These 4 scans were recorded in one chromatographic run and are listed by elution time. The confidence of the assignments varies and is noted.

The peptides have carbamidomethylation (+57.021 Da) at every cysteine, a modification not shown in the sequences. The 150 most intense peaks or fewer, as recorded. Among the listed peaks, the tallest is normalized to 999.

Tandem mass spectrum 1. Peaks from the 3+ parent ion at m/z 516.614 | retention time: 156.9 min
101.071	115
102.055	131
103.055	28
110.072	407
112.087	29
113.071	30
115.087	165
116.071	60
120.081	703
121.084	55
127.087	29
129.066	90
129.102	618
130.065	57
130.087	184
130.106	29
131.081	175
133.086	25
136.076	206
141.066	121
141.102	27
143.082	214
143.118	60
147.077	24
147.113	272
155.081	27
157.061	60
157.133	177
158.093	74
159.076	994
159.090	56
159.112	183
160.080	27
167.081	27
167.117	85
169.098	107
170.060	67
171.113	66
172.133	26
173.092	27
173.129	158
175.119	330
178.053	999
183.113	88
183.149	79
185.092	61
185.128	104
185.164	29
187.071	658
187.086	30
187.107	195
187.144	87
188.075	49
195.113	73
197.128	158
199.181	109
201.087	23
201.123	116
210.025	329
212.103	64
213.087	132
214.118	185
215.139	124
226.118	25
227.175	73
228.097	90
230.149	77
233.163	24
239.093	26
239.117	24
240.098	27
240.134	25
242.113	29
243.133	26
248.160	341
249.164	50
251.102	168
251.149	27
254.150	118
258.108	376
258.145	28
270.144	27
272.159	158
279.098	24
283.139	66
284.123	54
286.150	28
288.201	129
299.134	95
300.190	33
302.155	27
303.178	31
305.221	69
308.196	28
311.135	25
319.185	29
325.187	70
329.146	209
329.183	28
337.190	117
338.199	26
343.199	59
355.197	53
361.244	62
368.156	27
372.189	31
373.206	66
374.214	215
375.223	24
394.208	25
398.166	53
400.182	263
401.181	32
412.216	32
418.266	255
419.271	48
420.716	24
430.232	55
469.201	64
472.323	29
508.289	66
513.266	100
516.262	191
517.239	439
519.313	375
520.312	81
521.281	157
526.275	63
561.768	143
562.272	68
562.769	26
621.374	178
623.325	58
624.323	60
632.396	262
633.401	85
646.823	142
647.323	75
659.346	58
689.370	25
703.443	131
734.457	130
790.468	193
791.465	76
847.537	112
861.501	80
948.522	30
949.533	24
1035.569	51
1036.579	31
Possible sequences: {"DAAAALSSASALTGLTK": "99%"}
Molecular formula: C65H114N18O25 | Theoretical neutral mass: 1546.8203 Da | Matched intensity: 38% | Bond coverage: 13 of 16 | Source protein: Integrator complex subunit 1 (INTS1, Q8N201) | Observed mass: 1546.820 Da | Stretches of unproven order: D1-A2, S10-A11
Peak assignments:
147.113  y1
248.160  y2
361.244  y3
418.266  y4
519.313  y5
632.396  y6
790.468  y8
861.501  y9
1035.569  y11
187.071  b2
258.108  b3
329.146  b4
400.182  b5
513.266  b6
129.102  y1-18
130.087  y1-17
230.149  y2-18
116.071  y2-17^2+
201.123  y4-17^2+
240.098  b3-18
311.135  b4-18
159.076  a2
372.189  a5
214.118  internal AAA
254.150  internal ALS-18
272.159  internal ALS
343.199  internal AALS
373.206  internal SALT
130.106  y1-18 isotope
160.080  a2 isotope
249.164  y2 isotope
401.181  b5 isotope
419.271  y4 isotope
520.312  y5 isotope
633.401  y6 isotope
791.465  y8 isotope
1036.579  y11 isotope

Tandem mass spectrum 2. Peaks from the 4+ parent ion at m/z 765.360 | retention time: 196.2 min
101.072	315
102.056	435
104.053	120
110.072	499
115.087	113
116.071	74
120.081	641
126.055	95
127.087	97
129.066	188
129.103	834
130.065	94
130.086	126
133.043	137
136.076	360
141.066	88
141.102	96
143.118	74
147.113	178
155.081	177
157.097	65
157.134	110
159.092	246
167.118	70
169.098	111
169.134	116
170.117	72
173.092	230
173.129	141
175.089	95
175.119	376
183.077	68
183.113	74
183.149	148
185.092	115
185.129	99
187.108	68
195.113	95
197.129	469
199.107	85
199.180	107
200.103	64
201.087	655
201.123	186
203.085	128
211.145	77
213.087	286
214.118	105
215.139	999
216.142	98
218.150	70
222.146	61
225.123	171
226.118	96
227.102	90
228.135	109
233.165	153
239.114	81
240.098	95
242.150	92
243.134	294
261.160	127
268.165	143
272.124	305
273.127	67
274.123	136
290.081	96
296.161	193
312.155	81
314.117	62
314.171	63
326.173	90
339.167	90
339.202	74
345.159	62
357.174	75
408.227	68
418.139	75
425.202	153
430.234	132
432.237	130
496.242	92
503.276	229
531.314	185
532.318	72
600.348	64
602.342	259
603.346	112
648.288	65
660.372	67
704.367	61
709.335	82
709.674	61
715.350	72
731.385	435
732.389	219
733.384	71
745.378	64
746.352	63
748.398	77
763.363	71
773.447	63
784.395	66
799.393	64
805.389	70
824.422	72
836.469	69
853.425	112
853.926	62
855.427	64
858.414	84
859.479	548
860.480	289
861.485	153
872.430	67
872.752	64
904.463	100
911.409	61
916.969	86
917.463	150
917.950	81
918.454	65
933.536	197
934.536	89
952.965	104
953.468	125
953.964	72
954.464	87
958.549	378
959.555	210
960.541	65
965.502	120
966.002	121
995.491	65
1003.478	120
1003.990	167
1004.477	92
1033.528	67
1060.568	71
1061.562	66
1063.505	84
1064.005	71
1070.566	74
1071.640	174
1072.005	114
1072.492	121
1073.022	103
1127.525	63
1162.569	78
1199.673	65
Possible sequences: {"ELAEAMAAQHTAESECEQ(+0.98)LVKEVAAWR": "45%", "ELAEAMAAQ(+0.98)HTAESECEQLVKEVAAWR": "45%", "ELAEAMAAQHTAESECEQLVKEVAAWR via the M+1 peak": "5%"}
Source protein: Nuclear mitotic apparatus protein 1 (NUMA1, Q14980) | Observed mass: 3057.411 Da
Peak assignments (first sequence):
175.119  y1
432.237  y3
503.276  y4
602.342  y5
731.385  y6
859.479  y7
958.549  y8
1071.640  y9
745.378  y12^2+
853.425  y14^2+
917.950  y15^2+
1003.990  y17^2+
1072.492  y18^2+
805.389  y21^3+
872.752  y23^3+
243.134  b2
314.171  b3
1063.505  y18-18^2+
1127.525  y19-18^2+
225.123  b2-18
296.161  b3-18
425.202  b4-18
496.242  b5-18
102.056  a1
215.139  a2
242.150  internal VAA
272.124  internal AEA
274.123  internal AMA
345.159  internal AMAA
101.072  imm(Q)
104.053  imm(M)
110.072  imm(H)
133.043  imm(C(cam))
159.092  imm(W)
216.142  a2 isotope
273.127  internal AEA isotope
603.346  y5 isotope
732.389  y6 isotope
853.926  y14^2+ isotope
860.480  y7 isotope
861.485  y7 2nd isotope
918.454  y15^2+ isotope
959.555  y8 isotope
1064.005  y18-18^2+ isotope

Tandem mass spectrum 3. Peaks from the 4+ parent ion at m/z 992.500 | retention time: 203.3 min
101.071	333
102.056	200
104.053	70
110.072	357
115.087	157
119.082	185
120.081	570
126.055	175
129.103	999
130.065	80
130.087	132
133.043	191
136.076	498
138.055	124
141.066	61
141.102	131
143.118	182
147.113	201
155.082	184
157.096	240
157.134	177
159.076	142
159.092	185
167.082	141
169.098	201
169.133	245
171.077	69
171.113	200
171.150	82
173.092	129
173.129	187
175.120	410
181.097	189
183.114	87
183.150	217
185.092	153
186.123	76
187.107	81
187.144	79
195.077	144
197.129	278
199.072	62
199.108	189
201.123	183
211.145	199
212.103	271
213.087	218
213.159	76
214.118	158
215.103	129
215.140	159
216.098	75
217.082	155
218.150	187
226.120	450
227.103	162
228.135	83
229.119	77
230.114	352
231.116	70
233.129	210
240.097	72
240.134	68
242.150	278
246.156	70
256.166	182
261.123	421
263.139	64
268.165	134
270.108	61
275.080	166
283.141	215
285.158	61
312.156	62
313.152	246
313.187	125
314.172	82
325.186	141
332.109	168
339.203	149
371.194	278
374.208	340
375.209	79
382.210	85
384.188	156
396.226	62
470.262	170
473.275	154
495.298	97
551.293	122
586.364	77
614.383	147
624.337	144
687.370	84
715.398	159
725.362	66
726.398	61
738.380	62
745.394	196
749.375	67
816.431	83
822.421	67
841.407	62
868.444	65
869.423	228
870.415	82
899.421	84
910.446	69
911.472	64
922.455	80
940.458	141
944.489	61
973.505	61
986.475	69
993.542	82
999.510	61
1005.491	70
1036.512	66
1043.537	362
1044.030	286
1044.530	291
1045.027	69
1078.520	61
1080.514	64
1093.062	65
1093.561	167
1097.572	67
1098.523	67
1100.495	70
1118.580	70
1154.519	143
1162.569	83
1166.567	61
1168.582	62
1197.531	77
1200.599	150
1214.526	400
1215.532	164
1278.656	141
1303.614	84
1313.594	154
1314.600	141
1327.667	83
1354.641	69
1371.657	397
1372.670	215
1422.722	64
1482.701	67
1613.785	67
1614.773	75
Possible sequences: {"VGPQLEGGMACGGVVGVVDVPYLVLEPTHNKQDFADAK": "90%"}
Molecular formula: C175H276N46O55S2 | Theoretical neutral mass: 3965.9656 Da | Matched intensity: 44% | Bond coverage: 19 of 37 | Source protein: ATPase MORC2 (MORC2, Q9Y6X9) | Observed mass: 3965.971 Da | Stretches of unproven order: V1-G2, P3-Q4, V15-D19, P21-V24, L25-E26, P27-H29, K31-D33, F34-D36
Peak assignments:
147.113  y1
218.150  y2
551.293  y5
922.455  y8
1036.512  y9
1371.657  y12
1613.785  y14
1043.537  y18^2+
1093.062  y19^2+
157.096  b2
382.210  b4
495.298  b5
624.337  b6
738.380  b8
869.423  b9
940.458  b10
1100.495  b11
1214.526  b13
1313.594  b14
130.087  y1-17
201.123  y2-17
1354.641  y12-17
1482.701  y13-18
129.103  a2
214.118  internal GGV
256.166  internal GVV
275.080  internal CGG
283.141  internal GPQ
312.156  internal DVP
313.187  internal GGVV
314.172  internal VVD
339.203  internal PQL
371.194  internal QLE
374.208  internal PYL
396.226  internal GPQL
473.275  internal VPYL
586.364  internal PYLVL
101.071  imm(Q)
102.056  imm(E)
104.053  imm(M)
110.072  imm(H)
120.081  imm(F)
133.043  imm(C(cam))
136.076  imm(Y)
375.209  internal PYL isotope
1044.030  y18^2+ isotope
1044.530  y18^2+ 2nd isotope
1045.027  y18^2+ 3rd isotope
1093.561  y19^2+ isotope
1215.532  b13 isotope
1314.600  b14 isotope
1372.670  y12 isotope

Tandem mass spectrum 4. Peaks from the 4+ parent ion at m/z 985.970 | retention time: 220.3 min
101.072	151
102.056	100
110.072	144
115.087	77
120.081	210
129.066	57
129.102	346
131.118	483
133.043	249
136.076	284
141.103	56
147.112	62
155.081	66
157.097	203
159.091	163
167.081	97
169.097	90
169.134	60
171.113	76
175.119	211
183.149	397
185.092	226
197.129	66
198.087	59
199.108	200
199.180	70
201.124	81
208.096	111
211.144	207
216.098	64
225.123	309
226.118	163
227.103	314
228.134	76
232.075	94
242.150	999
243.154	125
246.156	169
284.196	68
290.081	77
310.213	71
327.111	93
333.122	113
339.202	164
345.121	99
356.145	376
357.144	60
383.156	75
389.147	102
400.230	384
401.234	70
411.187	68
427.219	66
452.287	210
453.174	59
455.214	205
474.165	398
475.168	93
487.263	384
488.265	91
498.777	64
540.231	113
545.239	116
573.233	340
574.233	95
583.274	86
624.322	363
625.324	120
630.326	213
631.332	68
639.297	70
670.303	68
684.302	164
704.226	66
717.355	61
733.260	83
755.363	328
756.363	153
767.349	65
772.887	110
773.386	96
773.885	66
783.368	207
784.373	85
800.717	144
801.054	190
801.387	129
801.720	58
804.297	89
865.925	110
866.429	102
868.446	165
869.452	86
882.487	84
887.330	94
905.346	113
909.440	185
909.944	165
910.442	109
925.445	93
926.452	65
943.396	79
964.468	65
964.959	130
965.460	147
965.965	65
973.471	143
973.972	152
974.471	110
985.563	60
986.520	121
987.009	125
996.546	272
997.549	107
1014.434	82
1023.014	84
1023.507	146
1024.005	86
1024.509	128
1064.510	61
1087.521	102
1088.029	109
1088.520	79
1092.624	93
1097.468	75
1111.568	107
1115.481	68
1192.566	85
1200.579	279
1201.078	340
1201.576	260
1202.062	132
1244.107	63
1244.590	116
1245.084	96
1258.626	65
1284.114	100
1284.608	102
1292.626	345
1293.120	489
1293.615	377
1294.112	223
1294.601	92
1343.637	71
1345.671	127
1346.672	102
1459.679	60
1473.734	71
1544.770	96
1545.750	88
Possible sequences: {"LQPLPSCEVCATPSPEEVQSWAQSFDKLMHSPAGR via the M+1 peak": "90%"}
Molecular formula: C170H263N47O55S3 | Theoretical neutral mass: 3938.8390 Da | Matched intensity: 76% | Bond coverage: 23 of 34 | Source protein: Regulator of G-protein signaling 19 (RGS19, P49795) | Observed mass: 3939.851 Da (M+1 peak) | Stretches of unproven order: L1-Q2, P5-E8, V9-T12, P13-S14, P15-E16, P32-G34
Peak assignments:
175.119  y1
400.230  y4
487.263  y5
624.322  y6
755.363  y7
868.446  y8
996.546  y9
498.777  y9^2+
1111.568  y10
1258.626  y11
1345.671  y12
1473.734  y13
1544.770  y14
772.887  y14^2+
865.925  y15^2+
909.440  y16^2+
973.471  y17^2+
1023.014  y18^2+
1087.521  y19^2+
1200.579  y21^2+
800.717  y21^3+
1292.626  y23^2+
242.150  b2
339.202  b3
452.287  b4
925.445  b8
964.468  y17-18^2+
964.959  y17-17^2+
1284.114  y23-17^2+
225.123  b2-17
129.066  internal AG
141.103  internal PA-28
157.097  internal PS-28
167.081  internal PS-18
169.097  internal PA
171.113  internal TP-28
183.149  internal PL-28
185.092  internal PS
198.087  internal QS-18
199.108  internal TP
211.144  internal PL
216.098  internal QS
226.118  internal QP
227.103  internal PE
228.134  internal VQ
232.075  internal CA
290.081  internal CE
327.111  internal PSC-18
333.122  internal CAT
345.121  internal PSC
356.145  internal PEE
389.147  internal CEV
411.187  internal PSPE
455.214  internal PEEV
474.165  internal PSCE
540.231  internal PSPEE
573.233  internal PSCEV
583.274  internal PEEVQ
639.297  internal PSPEEV
670.303  internal PEEVQS
684.302  internal PLPSCE
733.260  internal PSCEVC
101.072  imm(Q)
102.056  imm(E)
110.072  imm(H)
120.081  imm(F)
133.043  imm(C(cam))
159.091  imm(W)
243.154  b2 isotope
401.234  y4 isotope
475.168  internal PSCE isotope
488.265  y5 isotope
574.233  internal PSCEV isotope
625.324  y6 isotope
756.363  y7 isotope
773.386  y14^2+ isotope
773.885  y14^2+ 2nd isotope
801.054  y21^3+ isotope
801.387  y21^3+ 2nd isotope
801.720  y21^3+ 3rd isotope
866.429  y15^2+ isotope
869.452  y8 isotope
909.944  y16^2+ isotope
910.442  y16^2+ 2nd isotope
926.452  b8 isotope
965.460  y17-17^2+ isotope
965.965  y17-17^2+ 2nd isotope
973.972  y17^2+ isotope
974.471  y17^2+ 2nd isotope
997.549  y9 isotope
1023.507  y18^2+ isotope
1024.005  y18^2+ 2nd isotope
1024.509  y18^2+ 3rd isotope
1088.029  y19^2+ isotope
1201.078  y21^2+ isotope
1201.576  y21^2+ 2nd isotope
1284.608  y23-17^2+ isotope
1293.120  y23^2+ isotope
1293.615  y23^2+ 2nd isotope
1294.112  y23^2+ 3rd isotope
1346.672  y12 isotope

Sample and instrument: The sample material stems from Homo sapiens. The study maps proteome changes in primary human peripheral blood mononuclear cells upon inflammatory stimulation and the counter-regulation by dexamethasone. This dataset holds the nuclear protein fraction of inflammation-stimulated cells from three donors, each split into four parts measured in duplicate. The proteins were cleaved with trypsin. Frag. method: HCD.